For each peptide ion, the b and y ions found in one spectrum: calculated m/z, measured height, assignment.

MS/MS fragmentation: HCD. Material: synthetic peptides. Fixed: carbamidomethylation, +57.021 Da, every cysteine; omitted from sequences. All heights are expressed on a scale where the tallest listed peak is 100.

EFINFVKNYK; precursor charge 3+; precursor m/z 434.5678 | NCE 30
147.113 13 y1
276.661 1 y4^2
277.118 1 b2
310.176 10 y2
326.195 4 y5^2
399.729 39 y6^2
424.219 26 y3
456.751 100 y7^2
513.293 54 y8^2
552.314 43 y4
586.827 4 y9^2
651.382 56 y5
798.451 34 y6
878.477 1 b7
912.494 20 y7

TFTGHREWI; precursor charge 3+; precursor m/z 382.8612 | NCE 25
132.102 17 y1
249.123 18 b2
318.181 4 y2
370.696 37 y5^2
399.206 32 y6^2
415.201 5 b7^2
449.730 100 y7^2
523.264 66 y8^2
603.325 16 y4
740.384 15 y5
797.405 36 y6
829.395 1 b7
898.453 10 y7

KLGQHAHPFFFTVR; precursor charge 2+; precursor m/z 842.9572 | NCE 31
175.119 23 y1
522.303 3 y4
564.325 15 b5
635.362 23 b6
722.368 35 y12^2
772.421 42 b7
778.910 33 y13^2
913.493 100 y7
1050.552 45 y8
1121.589 36 y9
1258.648 23 y10

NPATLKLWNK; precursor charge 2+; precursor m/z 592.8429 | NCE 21
147.113 25 y1
212.103 40 b2
261.156 25 y2
283.140 25 b3
384.188 24 b4
447.235 21 y3
487.295 44 y8^2
497.272 7 b5
519.790 5 b9^2
535.821 100 y9^2
560.319 32 y4
625.367 14 b6
688.414 29 y5
738.451 12 b7
801.498 40 y6
902.546 75 y7
924.530 28 b8
973.583 27 y8
1038.573 21 b9

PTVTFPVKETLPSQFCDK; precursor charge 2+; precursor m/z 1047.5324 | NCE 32
147.113 6 y1
199.108 23 b2
262.140 11 y2
298.176 12 b3
399.224 23 b4
422.170 27 y3
500.279 9 b9^2
546.292 15 b5
569.239 22 y4
676.829 3 y11^2
697.297 7 y5
774.890 13 y13^2
784.329 3 y6
848.424 8 y14^2
881.382 100 y7
898.948 8 y15^2
948.482 9 y16^2
994.466 12 y8
999.006 7 y17^2
1095.514 15 y9
1100.599 9 b10
1213.683 19 b11
1224.557 21 y10
1352.651 20 y11
1451.720 4 y12
1548.773 81 y13
1695.841 9 y14
1796.889 3 y15

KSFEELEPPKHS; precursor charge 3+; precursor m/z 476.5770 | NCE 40
106.050 14 y1
216.134 4 b2
234.632 2 y4^2
243.109 67 y2
283.158 26 y5^2
371.204 9 y3
468.257 40 y4
492.245 11 b4
565.309 100 y5
621.288 34 b5
694.352 2 y6
734.372 13 b6
863.415 2 b7
936.479 1 y8
1065.521 1 y9